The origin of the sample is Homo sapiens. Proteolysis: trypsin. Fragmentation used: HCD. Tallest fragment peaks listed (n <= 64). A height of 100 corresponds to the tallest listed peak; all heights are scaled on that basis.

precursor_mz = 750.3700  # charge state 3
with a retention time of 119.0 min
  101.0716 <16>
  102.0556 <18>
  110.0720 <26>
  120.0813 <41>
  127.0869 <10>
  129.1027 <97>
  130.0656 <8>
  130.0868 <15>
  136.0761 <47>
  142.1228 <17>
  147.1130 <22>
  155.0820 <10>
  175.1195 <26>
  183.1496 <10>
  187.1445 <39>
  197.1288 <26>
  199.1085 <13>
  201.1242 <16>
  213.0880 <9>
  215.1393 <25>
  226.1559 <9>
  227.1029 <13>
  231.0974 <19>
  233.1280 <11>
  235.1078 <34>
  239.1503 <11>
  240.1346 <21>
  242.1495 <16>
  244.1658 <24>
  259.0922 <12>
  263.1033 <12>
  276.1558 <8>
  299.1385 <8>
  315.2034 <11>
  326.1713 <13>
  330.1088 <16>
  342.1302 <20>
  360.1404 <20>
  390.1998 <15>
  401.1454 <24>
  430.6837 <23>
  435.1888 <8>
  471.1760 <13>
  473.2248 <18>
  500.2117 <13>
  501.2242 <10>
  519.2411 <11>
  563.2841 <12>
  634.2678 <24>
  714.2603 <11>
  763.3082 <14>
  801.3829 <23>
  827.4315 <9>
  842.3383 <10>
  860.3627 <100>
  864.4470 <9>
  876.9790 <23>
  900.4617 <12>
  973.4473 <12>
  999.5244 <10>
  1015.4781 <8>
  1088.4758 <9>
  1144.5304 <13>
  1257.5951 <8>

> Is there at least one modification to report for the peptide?
No, none to report.

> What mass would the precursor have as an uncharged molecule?
The neutral mass is 2248.088 Da, from (m/z − 1.00728) × 3.

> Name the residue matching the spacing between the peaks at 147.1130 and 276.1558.
It works out to 129.0428, which fits glutamate (E) (residue mass 129.0426).

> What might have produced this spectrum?
ITEELQKYGVDIPEDENEK
Certainty: 90%
Close rivals: n/a

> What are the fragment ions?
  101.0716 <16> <Q immonium>
  102.0556 <18> <E immonium>
  110.0720 <26> <unassigned>
  120.0813 <41> <unassigned>
  127.0869 <10> <unassigned>
  129.1027 <97> <y1-H2O>
  130.0656 <8> <unassigned>
  130.0868 <15> <y1-NH3>
  136.0761 <47> <Y immonium>
  142.1228 <17> <unassigned>
  147.1130 <22> <y1>
  155.0820 <10> <unassigned>
  175.1195 <26> <unassigned>
  183.1496 <10> <unassigned>
  187.1445 <39> <a2>
  197.1288 <26> <b2-H2O>
  199.1085 <13> <unassigned>
  201.1242 <16> <unassigned>
  213.0880 <9> <unassigned>
  215.1393 <25> <b2>
  226.1559 <9> <unassigned>
  227.1029 <13> <unassigned>
  231.0974 <19> <unassigned>
  233.1280 <11> <unassigned>
  235.1078 <34> <unassigned>
  239.1503 <11> <unassigned>
  240.1346 <21> <unassigned>
  242.1495 <16> <unassigned>
  244.1658 <24> <unassigned>
  259.0922 <12> <unassigned>
  263.1033 <12> <unassigned>
  276.1558 <8> <y2>
  299.1385 <8> <unassigned>
  315.2034 <11> <unassigned>
  326.1713 <13> <b3-H2O>
  330.1088 <16> <unassigned>
  342.1302 <20> <int PED>
  360.1404 <20> <int TEE>
  390.1998 <15> <y3>
  401.1454 <24> <unassigned>
  430.6837 <23> <y7++>
  435.1888 <8> <int YGVD>
  471.1760 <13> <int PEDE>
  473.2248 <18> <b4>
  500.2117 <13> <unassigned>
  501.2242 <10> <unassigned>
  519.2411 <11> <y4>
  563.2841 <12> <unassigned>
  634.2678 <24> <y5>
  714.2603 <11> <int PEDENE>
  763.3082 <14> <y6>
  801.3829 <23> <unassigned>
  827.4315 <9> <unassigned>
  842.3383 <10> <unassigned>
  860.3627 <100> <y7>
  864.4470 <9> <unassigned>
  876.9790 <23> <unassigned>
  900.4617 <12> <unassigned>
  973.4473 <12> <y8>
  999.5244 <10> <unassigned>
  1015.4781 <8> <unassigned>
  1088.4758 <9> <y9>
  1144.5304 <13> <unassigned>
  1257.5951 <8> <unassigned>